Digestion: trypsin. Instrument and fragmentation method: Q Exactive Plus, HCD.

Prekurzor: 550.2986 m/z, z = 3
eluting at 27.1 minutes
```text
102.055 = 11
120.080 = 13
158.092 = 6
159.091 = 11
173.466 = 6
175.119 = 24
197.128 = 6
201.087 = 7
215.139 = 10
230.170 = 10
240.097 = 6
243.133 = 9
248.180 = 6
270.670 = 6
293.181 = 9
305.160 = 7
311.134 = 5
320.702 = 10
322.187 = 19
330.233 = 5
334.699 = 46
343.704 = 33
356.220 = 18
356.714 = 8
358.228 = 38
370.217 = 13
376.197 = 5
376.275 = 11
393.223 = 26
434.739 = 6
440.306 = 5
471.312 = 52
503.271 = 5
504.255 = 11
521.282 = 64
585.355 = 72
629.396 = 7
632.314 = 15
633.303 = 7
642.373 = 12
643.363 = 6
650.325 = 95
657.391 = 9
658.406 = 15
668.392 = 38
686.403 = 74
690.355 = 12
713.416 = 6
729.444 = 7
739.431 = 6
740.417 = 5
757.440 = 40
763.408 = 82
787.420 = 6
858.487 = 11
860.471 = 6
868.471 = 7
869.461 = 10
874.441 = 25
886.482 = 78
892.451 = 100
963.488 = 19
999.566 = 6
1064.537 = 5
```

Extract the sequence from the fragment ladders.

From precursor m/z 550.2986 and charge 3+, the neutral mass comes to 1647.874 Da.

From a start of water plus a proton (19.018), the y ions read from the C-terminal end:
y1 175.119: +156.101 = R
y2 322.187: +147.068 = F
y3 393.223: +71.036 = A
y4 521.282: +128.059 = Q
y5 650.325: +129.043 = E
y6 763.408: +113.083 = L/I
y7 892.451: +129.043 = E
y8 963.488: +71.037 = A
y9 1064.537: +101.049 = T
Whole peptide (MH+) minus the last y ion: 584.34 = a gap, left open

b ladder, read from the N-terminal end, beginning with a proton (1.007):
b1 358.228: +357.221 = Q with the terminal +229.16
b2 471.312: +113.084 = L/I
b3 585.355: +114.043 = N
b4 686.403: +101.048 = T
b5 757.440: +71.037 = A
b6 886.482: +129.042 = E
b7 999.566: +113.084 = L/I

Match: (tmt)-QLNTAELEQAFR, calculated mass 1647.878 Da. The masses do not tell L from I, so that choice is not read from the ladders.

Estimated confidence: confident, 99%
Peak assignments:
y1	175.12
y2	322.19
y3	393.22
y4	521.28
y5	650.33
y6	763.41
y7	892.45
y8	963.49
y9	1064.54
b1	358.23
b2	471.31
b3	585.36
b4	686.40
b5	757.44
b6	886.48
b7	999.57
y1-NH3	158.09
y2-NH3	305.16
y3-NH3	376.20
y4-H2O	503.27
y4-NH3	504.26
y5-H2O	632.31
y5-NH3	633.30
y7-H2O	874.44
b4-H2O	668.39
b5-H2O	739.43
b5-NH3	740.42
b6-H2O	868.47
b6-NH3	869.46
a1	330.23
a4	658.41
a5	729.44
a6	858.49
int(AE)	201.09
int(EL-CO)	215.14
int(EL)	243.13
imm(E)	102.06
imm(F)	120.08
whole tag	230.17